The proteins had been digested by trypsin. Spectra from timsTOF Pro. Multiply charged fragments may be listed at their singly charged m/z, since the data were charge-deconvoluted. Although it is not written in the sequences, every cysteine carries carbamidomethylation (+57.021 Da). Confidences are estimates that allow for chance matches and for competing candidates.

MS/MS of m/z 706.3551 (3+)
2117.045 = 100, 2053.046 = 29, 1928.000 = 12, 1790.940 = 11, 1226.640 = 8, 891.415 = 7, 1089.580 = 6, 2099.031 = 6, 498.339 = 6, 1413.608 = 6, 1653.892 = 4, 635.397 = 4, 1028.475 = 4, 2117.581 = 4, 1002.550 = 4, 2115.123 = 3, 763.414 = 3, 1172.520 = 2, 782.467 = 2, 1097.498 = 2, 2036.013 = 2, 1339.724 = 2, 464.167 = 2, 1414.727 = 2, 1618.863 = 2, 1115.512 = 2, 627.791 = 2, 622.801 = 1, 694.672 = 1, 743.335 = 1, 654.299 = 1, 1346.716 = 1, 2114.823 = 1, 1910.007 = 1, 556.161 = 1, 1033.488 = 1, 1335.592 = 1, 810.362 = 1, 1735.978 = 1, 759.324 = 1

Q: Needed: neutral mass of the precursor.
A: Take the m/z, subtract 1.00728, multiply what remains by 3, and you get 2116.043 Da.

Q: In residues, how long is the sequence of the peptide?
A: It contains 17 residues.

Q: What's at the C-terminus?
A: Arginine [R].

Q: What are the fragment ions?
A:
m/z 498.339: y(4)+
m/z 635.397: y(5)+
m/z 782.467: y(6)+
m/z 1002.550: y(8)+
m/z 1089.580: y(9)+
m/z 1226.640: y(10)+
m/z 1339.724: y(11)+
m/z 763.414: y(13)++
m/z 1653.892: y(14)+
m/z 1790.940: y(15)+
m/z 1928.000: y(16)+
m/z 464.167: b(3)+
m/z 891.415: b(7)+
m/z 1028.475: b(8)+
m/z 1115.512: b(9)+
m/z 1172.520: b(10)+
m/z 1335.592: b(11)+
m/z 810.362: b(13)++
m/z 1910.007: y(16)-H2O+
m/z 1097.498: b(9)-H2O+
m/z 2117.045: prec+

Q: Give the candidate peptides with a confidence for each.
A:
* [Acetyl]-M[Oxidation]HHQSVLHSGYFHPLLR, probability 0.99

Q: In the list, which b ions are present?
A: b3, b7, b8, b9, b10, b11 and b13.